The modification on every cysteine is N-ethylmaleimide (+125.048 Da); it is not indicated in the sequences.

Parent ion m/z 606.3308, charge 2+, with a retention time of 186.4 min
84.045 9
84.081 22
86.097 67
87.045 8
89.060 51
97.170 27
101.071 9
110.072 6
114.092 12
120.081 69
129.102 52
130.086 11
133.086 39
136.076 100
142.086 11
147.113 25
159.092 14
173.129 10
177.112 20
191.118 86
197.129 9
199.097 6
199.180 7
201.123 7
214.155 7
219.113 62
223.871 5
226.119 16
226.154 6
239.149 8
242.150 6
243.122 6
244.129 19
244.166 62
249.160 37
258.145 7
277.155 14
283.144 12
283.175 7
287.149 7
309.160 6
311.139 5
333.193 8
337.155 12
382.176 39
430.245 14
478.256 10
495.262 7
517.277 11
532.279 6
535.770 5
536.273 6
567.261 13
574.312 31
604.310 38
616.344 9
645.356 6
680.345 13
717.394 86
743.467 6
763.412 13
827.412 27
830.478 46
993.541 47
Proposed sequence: AFYILSSWPK
Certainty: very likely, 90%
Chemical formula: C61H86N12O14 | Matched intensity: 67% | Bond coverage: 8 of 9 | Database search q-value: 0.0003 | Protein's organism: Drosophila melanogaster | Precursor neutral mass: 1210.647 Da | Residues whose order the peaks leave open: A1-F2
Assignments:
147.113 y1
244.166 y2
430.245 y3
517.277 y4
604.310 y5
717.394 y6
830.478 y7
993.541 y8
219.113 b2
382.176 b3
495.262 b4
129.102 y1-H2O
130.086 y1-NH3
226.154 y2-H2O
191.118 a2
173.129 int LS-CO
201.123 int LS
249.160 int YI-CO
277.155 int YI
283.144 int FY-CO
311.139 int FY
84.081 imm(K-NH3)
86.097 imm(L/I)
120.081 imm(F)
136.076 imm(Y)
159.092 imm(W)

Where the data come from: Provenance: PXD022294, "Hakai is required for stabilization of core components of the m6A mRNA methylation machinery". The sample derives from Drosophila melanogaster. Recorded for this sample: strain: S2R+; material: cells; genotype: control knockdown (lacZ dsRNA). The peptides result from digestion with trypsin. Acquisition details: instrument Q Exactive Plus, fragmentation HCD.